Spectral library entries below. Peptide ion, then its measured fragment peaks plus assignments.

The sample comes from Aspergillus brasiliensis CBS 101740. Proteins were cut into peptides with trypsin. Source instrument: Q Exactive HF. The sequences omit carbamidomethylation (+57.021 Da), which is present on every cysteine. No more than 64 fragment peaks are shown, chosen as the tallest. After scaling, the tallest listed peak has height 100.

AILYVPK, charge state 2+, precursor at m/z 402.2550
70.066	14 "immonium P"
71.600	3
72.081	22 "immonium V"
84.081	8 "immonium K-NH3"
86.097	90 "immonium L/I"
96.101	3
107.739	5
110.071	5
120.081	13
129.102	12 "y1-H2O"
136.076	7 "immonium Y"
138.388	4
143.118	6
147.112	9 "y1"
157.133	100 "a2"
159.091	5
175.119	8
185.128	19 "b2"
199.181	6
206.741	4
214.630	3
226.154	13 "y2-H2O"
244.165	91 "y2"
249.159	8 "int LY-CO"
258.121	4
277.154	16 "int LY"
343.232	8 "y3"
392.674	5
432.257	4
442.767	5
506.290	7 "y4"
619.383	8 "y5"
Match probability: 98%

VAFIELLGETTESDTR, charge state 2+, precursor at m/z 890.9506
129.102	5
135.447	4
136.076	14
171.112	10 "b2"
171.139	5
175.119	10 "y1"
200.271	4
201.124	7
203.150	4
233.164	13 "int FI-CO"
243.133	10 "int IE"
261.159	6 "int FI"
273.158	9
276.166	39 "y2"
306.149	6
318.180	30 "b3"
386.240	5
390.199	12 "int FIE"
403.272	6 "a4"
407.716	4
413.238	6 "int ELLG"
431.263	5 "b4"
447.222	7
461.238	14 "int AFIE"
478.224	8 "y4"
560.308	11 "b5"
574.325	10
618.112	4
673.390	8 "b6"
674.385	5
708.313	9 "y6"
750.385	5
809.359	16 "y7"
938.403	19 "y8"
995.427	100 "y9"
1108.508	38 "y10"
1221.590	23 "y11"
1350.639	25 "y12"
1360.185	7
1463.686	5
Match probability: 99%

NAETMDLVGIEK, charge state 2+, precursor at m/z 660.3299
102.055	25 "immonium E"
107.743	13
112.526	11
120.081	33
129.102	38 "y1-H2O"
130.086	15 "y1-NH3"
136.076	13
136.609	12
138.395	14
141.066	30
147.112	16 "y1"
157.135	10
158.092	100 "a2"
169.060	13 "b2-NH3"
175.119	16
183.149	12
185.164	26
186.087	79 "b2"
213.088	17
221.129	25
256.091	15
258.144	31 "y2-H2O"
276.155	24 "y2"
284.195	14
297.127	11
315.129	33 "b3"
348.121	13 "int TMD"
446.261	56 "y4"
530.259	12
545.327	31 "y5"
658.406	20 "y6"
668.602	13
773.432	32 "y7"
904.474	26 "y8"
905.450	11
1005.520	46 "y9"
1134.554	35 "y10"
Match probability: 99%